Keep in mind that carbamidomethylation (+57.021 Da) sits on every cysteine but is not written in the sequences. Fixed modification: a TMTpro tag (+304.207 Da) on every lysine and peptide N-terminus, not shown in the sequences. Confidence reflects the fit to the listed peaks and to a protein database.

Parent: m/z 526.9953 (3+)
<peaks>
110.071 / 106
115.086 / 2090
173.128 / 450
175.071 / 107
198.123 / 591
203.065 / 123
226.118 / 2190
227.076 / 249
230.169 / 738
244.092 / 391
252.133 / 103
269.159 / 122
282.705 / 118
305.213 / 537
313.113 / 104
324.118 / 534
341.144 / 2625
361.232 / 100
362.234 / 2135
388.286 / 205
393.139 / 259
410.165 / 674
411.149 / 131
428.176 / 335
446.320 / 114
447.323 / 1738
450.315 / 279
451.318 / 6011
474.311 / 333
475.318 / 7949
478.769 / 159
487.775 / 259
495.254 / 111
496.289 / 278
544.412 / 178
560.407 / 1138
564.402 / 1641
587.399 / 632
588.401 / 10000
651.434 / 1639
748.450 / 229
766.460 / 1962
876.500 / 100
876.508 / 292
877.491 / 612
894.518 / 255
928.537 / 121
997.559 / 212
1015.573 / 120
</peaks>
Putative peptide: GILPQDSLK
Probability correct: 0.99
PTMs: only the fixed ones
Calculated monoisotopic mass: 1577.9638 Da
Precursor error: +0.2 ppm
Explained intensity: 85%
Bond coverage: 8 of 8
Observed mass: 1577.964 Da
Peak labels: 175.071: int. DS-CO, 198.123: int. PQ-CO, 203.065: int. DS, 226.118: int. PQ, 244.092: int. QD, 282.705: y2(2+), 305.213: cleaved tag, 341.144: int. PQD, 362.234: b1, 428.176: int. PQDS, 447.323: a2, 451.318: y1, 475.318: b2, 487.775: y6-NH3(2+), 496.289: y6(2+), 560.407: a3, 564.402: y2, 588.401: b3, 651.434: y3, 748.450: y4-H2O, 766.460: y4, 876.508: y5-H2O, 877.491: y5-NH3, 894.518: y5, 928.537: b6, 997.559: b7-H2O, 1015.573: b7

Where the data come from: Enzyme: trypsin. The experiment used Orbitrap Exploris 480 as its mass spectrometer. Where isotope peaks gave a fragment's charge, it was converted to its singly charged m/z.